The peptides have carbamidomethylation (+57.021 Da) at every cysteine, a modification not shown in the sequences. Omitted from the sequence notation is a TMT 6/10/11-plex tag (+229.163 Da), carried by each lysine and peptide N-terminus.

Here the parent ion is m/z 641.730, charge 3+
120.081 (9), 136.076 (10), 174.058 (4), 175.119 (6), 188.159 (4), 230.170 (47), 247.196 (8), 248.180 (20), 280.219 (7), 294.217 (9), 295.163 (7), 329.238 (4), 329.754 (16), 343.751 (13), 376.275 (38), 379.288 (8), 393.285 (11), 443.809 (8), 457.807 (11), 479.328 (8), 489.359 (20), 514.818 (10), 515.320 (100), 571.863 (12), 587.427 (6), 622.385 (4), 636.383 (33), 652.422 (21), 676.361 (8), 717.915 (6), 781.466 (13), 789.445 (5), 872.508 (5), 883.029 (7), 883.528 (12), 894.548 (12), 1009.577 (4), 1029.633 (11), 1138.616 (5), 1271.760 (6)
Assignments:
- 376.28: y1+
- 489.36: y2+
- 652.42: y3+
- 781.47: y4+
- 894.55: y5+
- 1009.58: y6+
- 1138.62: y7+
- 587.43: b1+
- 294.22: b1++
- 343.75: b2++
- 393.29: b3++
- 457.81: b4++
- 1029.63: b5+
- 515.32: b5++
- 571.86: b6++
- 1271.76: b7+
- 636.38: b7++
- 717.92: b8++
- 136.08: immonium Y
- 230.17: intact tag
Rank 1: KVVEDIEYLK, firm
Modified residues: only the fixed ones | Elemental formula: C81[13C]12H154N15[15N]3O24 | Matched intensity: 71% | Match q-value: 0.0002 | Neutral mass: 1922.168 Da | Order not shown by the fragments: none

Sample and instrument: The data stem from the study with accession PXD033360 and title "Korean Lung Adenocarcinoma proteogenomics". The sample was obtained from Homo sapiens. Sample conditions: material: lung tissue; clinical group: never-smoker lung adenocarcinoma without EGFR or ALK alteration; extract: tryptic peptides, high-pH reversed-phase fraction, global proteome; fraction: 24. Proteolysis was carried out with trypsin. For these measurements the instrument was Q Exactive and fragmentation was done by HCD.